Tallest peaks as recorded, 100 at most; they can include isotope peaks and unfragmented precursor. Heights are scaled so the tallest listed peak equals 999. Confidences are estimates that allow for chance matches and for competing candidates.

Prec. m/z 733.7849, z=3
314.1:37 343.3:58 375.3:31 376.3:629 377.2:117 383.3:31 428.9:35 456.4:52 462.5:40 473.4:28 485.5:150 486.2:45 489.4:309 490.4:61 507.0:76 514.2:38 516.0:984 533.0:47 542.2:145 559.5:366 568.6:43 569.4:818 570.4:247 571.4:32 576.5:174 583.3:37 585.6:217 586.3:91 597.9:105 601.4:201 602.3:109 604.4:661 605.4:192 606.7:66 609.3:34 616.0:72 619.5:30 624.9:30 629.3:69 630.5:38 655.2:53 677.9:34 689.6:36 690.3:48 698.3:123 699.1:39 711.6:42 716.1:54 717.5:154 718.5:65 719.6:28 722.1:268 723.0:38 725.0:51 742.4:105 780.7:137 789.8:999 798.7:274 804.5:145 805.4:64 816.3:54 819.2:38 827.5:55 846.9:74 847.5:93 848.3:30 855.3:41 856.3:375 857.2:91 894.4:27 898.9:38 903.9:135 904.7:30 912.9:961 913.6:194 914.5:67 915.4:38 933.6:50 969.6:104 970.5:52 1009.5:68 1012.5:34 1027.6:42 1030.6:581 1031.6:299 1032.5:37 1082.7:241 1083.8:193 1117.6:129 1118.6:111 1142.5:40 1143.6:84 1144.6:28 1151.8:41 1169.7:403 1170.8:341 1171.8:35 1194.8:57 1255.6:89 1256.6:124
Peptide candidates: {"(tmt)-ILIPW(kyn)LLSPESLDIK(tmt)": "fairly confident"}
Modifications: a TMT 6/10/11-plex tag on the N-terminus, oxidation to kynurenine on W5 and a TMT 6/10/11-plex tag on K15 | Elemental formula: C99[13C]8H177N19[15N]2O27 | Calculated mass: 2198.3332 Da | Error: -0.1 ppm | Matched intensity: 68% | Species: Homo sapiens | Precursor neutral mass: 2198.333 Da | Order not fixed by the main ion series: P4-L6
Peak labels:
ion	m/z
b1	343.3
y1	376.3
y1 M+1	377.2
b2	456.4
b6++	485.5
y2	489.4
y2 M+1	490.4
y7++	516.0
b7++	542.2
y8++	559.5
b3	569.4
b3 M+1	570.4
b8-H2O++	576.5
b8++	585.6
y3	604.4
y3 M+1	605.4
y9++	616.0
b10++	698.3
y4	717.5
y4 M+1	718.5
b11++	742.4
b12++	798.7
y5	804.5
y5 M+1	805.4
b13++	856.3
b14++	912.9
y6	933.6
b6	969.6
b6 M+1	970.5
y7	1030.6
y7 M+1	1031.6
b7	1082.7
b7 M+1	1083.8
y8	1117.6
y8 M+1	1118.6
b8-H2O	1151.8
b8	1169.7
b8 M+1	1170.8

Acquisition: The sample was taken from Homo sapiens. Recorded for this sample: fraction: 18. The proteins were cleaved with trypsin. Instrument = Orbitrap Fusion Lumos; fragmentation = CID. The fragment scans are low resolution (about ±0.5 m/z).